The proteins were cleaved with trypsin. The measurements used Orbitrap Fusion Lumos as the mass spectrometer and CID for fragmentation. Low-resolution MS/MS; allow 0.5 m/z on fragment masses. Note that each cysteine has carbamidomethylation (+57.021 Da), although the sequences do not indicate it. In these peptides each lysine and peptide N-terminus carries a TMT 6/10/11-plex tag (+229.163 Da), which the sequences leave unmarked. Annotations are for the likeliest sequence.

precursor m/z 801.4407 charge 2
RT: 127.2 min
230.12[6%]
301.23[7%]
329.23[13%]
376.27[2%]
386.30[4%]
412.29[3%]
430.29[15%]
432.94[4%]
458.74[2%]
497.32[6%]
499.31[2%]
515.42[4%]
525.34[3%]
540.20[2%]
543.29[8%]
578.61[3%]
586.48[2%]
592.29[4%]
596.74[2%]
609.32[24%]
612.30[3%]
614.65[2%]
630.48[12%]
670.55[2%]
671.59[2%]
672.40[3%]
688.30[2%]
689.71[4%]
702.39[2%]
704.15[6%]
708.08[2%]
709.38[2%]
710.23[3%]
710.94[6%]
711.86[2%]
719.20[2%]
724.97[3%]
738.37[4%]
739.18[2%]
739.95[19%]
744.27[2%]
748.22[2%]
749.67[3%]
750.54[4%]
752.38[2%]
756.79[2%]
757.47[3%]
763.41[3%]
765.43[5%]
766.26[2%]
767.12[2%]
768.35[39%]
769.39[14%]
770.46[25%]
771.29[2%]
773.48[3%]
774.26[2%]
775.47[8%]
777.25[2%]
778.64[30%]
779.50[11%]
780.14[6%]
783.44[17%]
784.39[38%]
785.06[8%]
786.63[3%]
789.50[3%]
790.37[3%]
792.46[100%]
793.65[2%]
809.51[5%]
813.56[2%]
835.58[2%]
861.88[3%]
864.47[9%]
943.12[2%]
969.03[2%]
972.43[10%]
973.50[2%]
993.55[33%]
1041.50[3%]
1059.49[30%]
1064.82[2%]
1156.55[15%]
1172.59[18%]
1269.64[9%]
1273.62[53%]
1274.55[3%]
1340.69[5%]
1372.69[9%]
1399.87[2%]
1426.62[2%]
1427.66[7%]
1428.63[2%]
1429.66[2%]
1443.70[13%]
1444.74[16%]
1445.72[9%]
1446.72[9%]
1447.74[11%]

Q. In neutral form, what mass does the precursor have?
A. It is 1600.867 Da, since (m/z − 1.00728) × 2 gives that value.

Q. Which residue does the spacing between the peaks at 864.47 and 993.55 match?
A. The step is 129.08; glutamate (E) has residue mass 129.04 and matches it.

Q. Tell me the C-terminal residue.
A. Residue: arginine (R).

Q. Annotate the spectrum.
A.
301.23,a1
329.23,b1
412.29,b2-18
430.29,b2
515.42,a3
525.34,b3-18
543.29,b3
592.29,y5-17
609.32,y5
612.30,b4-18
630.48,b4
738.37,y6
739.18,y6 isotope
765.43,a5
775.47,b5-18
792.46,precursor-18^2
809.51,y7
864.47,b6
972.43,y8
973.50,y8 isotope
993.55,b7
1041.50,y9-18
1059.49,y9
1156.55,b8
1172.59,y10
1269.64,b9
1273.62,y11
1274.55,y11 isotope
1340.69,b10
1427.66,b11
1428.63,b11 isotope

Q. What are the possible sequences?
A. {"VTISYAEYIASR": "99%"}

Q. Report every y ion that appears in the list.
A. y5, y6, y7, y8, y9, y10 and y11.

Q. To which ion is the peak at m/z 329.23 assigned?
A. m/z 329.23 is b1: the first residue (V), charge 1+.

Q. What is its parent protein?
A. AMMECR1-like protein (AMMECR1L, Q6DCA0), residues 280 to 291.

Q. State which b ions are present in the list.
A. b1, b2, b3, b4, b6, b7, b8, b9, b10 and b11.